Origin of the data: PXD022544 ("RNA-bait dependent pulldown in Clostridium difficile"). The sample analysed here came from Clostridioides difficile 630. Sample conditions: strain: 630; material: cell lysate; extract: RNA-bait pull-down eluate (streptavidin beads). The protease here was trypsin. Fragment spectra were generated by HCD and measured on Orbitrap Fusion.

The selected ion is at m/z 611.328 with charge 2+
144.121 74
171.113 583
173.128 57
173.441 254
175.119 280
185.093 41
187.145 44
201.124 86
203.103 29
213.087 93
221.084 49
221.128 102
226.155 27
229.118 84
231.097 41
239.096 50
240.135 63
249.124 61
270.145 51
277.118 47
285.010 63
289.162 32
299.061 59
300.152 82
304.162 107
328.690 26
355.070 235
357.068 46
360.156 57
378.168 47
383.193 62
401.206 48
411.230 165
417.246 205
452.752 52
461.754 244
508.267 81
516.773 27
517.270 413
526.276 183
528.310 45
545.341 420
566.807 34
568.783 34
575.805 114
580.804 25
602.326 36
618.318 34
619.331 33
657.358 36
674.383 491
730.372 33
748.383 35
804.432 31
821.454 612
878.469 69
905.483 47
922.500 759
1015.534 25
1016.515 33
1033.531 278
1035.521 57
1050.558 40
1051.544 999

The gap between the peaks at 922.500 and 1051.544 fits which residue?
The residue mass of glutamine (Q) with deamidation is 129.043, which matches the gap of 129.044.

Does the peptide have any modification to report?
Yes, as follows: deamidation on Q3.

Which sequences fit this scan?
AVQ[Deamidated]TFEKLER, 99%

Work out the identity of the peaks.
171.113  b2
175.119  y1
201.124  int(VQ[Deamidated]-CO)
203.103  int(Q[Deamidated]T-CO)
213.087  int(Q[Deamidated]T-H2O)
221.128  int(TF-CO)
229.118  int(VQ[Deamidated])
231.097  int(Q[Deamidated]T)
249.124  int(TF)
277.118  int(FE)
300.152  b3
304.162  y2
328.690  y5-H2O++
360.156  int(Q[Deamidated]TF-H2O)
378.168  int(Q[Deamidated]TF)
383.193  b4-H2O
401.206  b4
411.230  y6++
417.246  y3
452.752  y7-H2O++
461.754  y7++
517.270  y8-H2O++
526.276  y8++
528.310  y4-NH3
545.341  y4
566.807  y9-H2O++
575.805  y9++
602.326  precursor-H2O++
657.358  y5-NH3
674.383  y5
804.432  y6-NH3
821.454  y6
922.500  y7
1033.531  y8-H2O
1051.544  y8